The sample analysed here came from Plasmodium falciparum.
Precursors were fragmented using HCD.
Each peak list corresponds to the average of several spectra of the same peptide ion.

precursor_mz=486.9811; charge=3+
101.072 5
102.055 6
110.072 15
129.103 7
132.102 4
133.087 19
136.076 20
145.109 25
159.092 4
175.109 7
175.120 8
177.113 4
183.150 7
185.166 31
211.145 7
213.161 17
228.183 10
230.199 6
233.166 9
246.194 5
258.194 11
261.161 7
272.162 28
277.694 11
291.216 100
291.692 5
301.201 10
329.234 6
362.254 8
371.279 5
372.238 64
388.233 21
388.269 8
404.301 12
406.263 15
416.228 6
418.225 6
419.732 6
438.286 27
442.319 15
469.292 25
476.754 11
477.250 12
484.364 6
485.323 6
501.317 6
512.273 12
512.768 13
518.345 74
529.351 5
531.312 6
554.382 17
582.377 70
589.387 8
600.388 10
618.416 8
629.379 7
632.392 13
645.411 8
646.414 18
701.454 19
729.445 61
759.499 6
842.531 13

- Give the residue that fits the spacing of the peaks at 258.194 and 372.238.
  The gap comes to 114.044. The residue that fits is asparagine (N), residue mass 114.043.

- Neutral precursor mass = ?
  1457.921 Da, i.e. (m/z − 1.00728) × 3.

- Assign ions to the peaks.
  145.109 -> whole tag, 183.150 -> internal PL-CO, 185.166 -> internal IV-CO, 211.145 -> internal PL, 213.161 -> internal IV, 230.199 -> a_1, 233.166 -> internal LF-CO, 258.194 -> b_1, 261.161 -> internal LF, 291.216 -> y_1, 372.238 -> b_2, 388.233 -> y_2-NH3, 469.292 -> b_3, 501.317 -> y_3-NH3, 518.345 -> y_3, 554.382 -> a_4, 582.377 -> b_4, 600.388 -> y_4-NH3, 701.454 -> a_5, 729.445 -> b_5, 842.531 -> b_6

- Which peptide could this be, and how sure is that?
  [+144.1021]-LNPLFIVINK[+144.1021] - 99%

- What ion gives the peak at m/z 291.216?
  The m/z 291.216 peak is y_1, meaning the last residue (K), charge 1+.

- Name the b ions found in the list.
  b1, b2, b3, b4, b5 and b6.